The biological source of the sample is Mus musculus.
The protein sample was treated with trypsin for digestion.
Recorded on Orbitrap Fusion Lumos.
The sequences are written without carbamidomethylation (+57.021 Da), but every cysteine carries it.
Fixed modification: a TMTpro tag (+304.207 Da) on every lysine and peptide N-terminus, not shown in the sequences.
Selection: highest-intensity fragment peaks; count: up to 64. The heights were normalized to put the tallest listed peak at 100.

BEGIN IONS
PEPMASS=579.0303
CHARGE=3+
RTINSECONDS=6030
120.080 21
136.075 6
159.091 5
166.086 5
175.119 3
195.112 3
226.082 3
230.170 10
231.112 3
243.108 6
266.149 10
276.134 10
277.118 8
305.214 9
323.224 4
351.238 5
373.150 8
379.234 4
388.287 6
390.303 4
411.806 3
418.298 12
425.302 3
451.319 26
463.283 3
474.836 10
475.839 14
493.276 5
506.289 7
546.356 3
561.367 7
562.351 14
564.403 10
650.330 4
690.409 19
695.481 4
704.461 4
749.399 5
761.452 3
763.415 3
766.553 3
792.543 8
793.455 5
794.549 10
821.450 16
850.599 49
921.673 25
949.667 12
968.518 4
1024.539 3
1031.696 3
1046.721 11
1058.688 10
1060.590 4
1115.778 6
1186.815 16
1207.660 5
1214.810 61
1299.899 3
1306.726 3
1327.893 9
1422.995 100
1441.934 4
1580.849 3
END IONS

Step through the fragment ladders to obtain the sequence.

In neutral form, the 3+ precursor at m/z 579.0303 has a mass of 1734.069 Da.

For the b series, read from the N-terminus and start from a proton (1.007):
b1 418.298: +417.291 = L/I with the terminal +304.21
b2 850.599: +432.301 = K(+304.21)
b3 949.667: +99.068 = V
b4 1046.721: +97.054 = P
b6 1214.810: +168.089 = possibly A + P
b7 1327.893: +113.083 = L/I
b8 1441.934: +114.041 = N
Last b ion to whole peptide (MH+, less water): 275.13 = possibly F + Q

The steps fix LKVP<gap 168.089>LN<gap 275.13>, where a mass stands for residues that they leave open. L is written for L/I.

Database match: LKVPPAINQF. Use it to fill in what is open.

PA accounts for the 168.089 gap (calc. 168.090).
QF accounts for the 275.13 gap (calc. 275.127).
The peptide's calculated mass is 1734.069 Da.

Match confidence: very high
Peaks accounted for:
mz,ion
120.080,immonium F
166.086,y1
266.149,internal PPA
276.134,y2-H2O
277.118,y2-NH3
305.214,intact tag
379.234,internal PPAI
390.303,a1
418.298,b1
493.276,internal PPAIN
850.599,b2
921.673,a3
949.667,b3
1046.721,b4
1186.815,a6
1214.810,b6
1299.899,a7
1327.893,b7
1441.934,b8